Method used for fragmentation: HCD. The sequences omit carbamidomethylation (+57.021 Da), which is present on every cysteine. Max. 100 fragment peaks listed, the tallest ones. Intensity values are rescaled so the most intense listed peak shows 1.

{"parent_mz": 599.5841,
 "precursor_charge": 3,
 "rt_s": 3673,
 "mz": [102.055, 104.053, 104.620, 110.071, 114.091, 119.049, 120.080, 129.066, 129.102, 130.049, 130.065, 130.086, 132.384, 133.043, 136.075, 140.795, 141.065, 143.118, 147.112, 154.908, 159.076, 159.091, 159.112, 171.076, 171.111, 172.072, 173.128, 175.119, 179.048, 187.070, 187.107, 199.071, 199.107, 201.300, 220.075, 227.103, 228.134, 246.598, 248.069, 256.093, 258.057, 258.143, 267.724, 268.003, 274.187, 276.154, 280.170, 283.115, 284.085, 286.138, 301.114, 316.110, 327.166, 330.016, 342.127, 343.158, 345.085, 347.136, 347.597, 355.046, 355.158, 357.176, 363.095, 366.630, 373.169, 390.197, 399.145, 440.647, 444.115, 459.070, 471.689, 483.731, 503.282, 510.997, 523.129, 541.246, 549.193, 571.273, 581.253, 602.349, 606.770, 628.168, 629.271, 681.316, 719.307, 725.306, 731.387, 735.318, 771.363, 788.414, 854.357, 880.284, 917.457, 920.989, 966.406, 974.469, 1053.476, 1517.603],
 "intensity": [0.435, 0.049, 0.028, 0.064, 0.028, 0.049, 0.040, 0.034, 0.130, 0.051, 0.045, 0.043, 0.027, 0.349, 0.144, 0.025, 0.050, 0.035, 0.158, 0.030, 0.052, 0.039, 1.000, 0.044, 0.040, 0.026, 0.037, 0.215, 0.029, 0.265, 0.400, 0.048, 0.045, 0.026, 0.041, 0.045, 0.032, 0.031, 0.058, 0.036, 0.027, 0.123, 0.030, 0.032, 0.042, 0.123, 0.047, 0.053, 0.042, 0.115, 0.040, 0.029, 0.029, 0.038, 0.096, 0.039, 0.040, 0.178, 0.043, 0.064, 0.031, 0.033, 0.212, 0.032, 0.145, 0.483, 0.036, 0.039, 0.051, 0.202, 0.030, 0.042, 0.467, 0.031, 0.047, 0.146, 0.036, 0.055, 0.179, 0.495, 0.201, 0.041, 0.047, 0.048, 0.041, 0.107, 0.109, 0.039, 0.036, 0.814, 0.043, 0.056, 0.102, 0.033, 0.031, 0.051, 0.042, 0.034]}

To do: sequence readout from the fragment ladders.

Precursor (3+) at m/z 599.5841: neutral mass 1795.730 Da.

y series read C-terminus first; origin at water plus a proton (19.018):
y1 147.112: +128.094 = K
y2 276.154: +129.042 = E
y3 390.197: +114.043 = N
y4 503.282: +113.085 = L/I
y5 602.349: +99.067 = V
y6 731.387: +129.038 = E
y7 788.414: +57.027 = G
y8 917.457: +129.043 = E
y9 974.469: +57.012 = G
From the final y ion to the full peptide (MH+): 822.27 = an unread stretch

The b-ion series, read from the N-terminus, with a start of 1.007 (one proton):
b2 187.107: +186.100 = a gap that could be S + V
b3 347.136: +160.029 = C(+57.02)
b5 549.193: +202.057 = a gap that could be D + S
b(n) 880.284: +331.091 = an unread stretch

b 549.193 plus y 974.469 differs from the neutral mass plus two protons by 274.08 = a gap that could be C(+57.02) + N

That gives [gap 186.100]C[gap 202.057][gap 274.08]GEGEVLNEK; these steps do not settle the rest. L = Leu or Ile.

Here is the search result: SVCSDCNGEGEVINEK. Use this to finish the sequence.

SV weighs 186.100, for the gap of 186.100.
SD weighs 202.059, for the gap of 202.057.
C[Carbamidomethyl]N weighs 274.074, for the gap of 274.08.
Whole peptide: calculated 1795.735 Da, measured 1795.730.

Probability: 99%
Peak assignments:
m/z 147.112: y1
m/z 276.154: y2
m/z 390.197: y3
m/z 503.282: y4
m/z 602.349: y5
m/z 731.387: y6
m/z 788.414: y7
m/z 917.457: y8
m/z 974.469: y9
m/z 187.107: b2
m/z 347.136: b3
m/z 549.193: b5
m/z 880.284: b8
m/z 129.102: y1-H2O
m/z 130.086: y1-NH3
m/z 258.143: y2-H2O
m/z 373.169: y3-NH3
m/z 159.112: a2
m/z 159.076: int GE-CO
m/z 172.072: int NG
m/z 187.070: int GE
m/z 220.075: int CS-CO
m/z 228.134: int IN
m/z 248.069: int CS
m/z 286.138: int GEV
m/z 301.114: int NGE
m/z 316.110: int EGE
m/z 345.085: int CSD-H2O
m/z 357.176: int INE
m/z 363.095: int CSD
m/z 523.129: int CSDC
m/z 102.055: immonium E
m/z 133.043: immonium C(cam)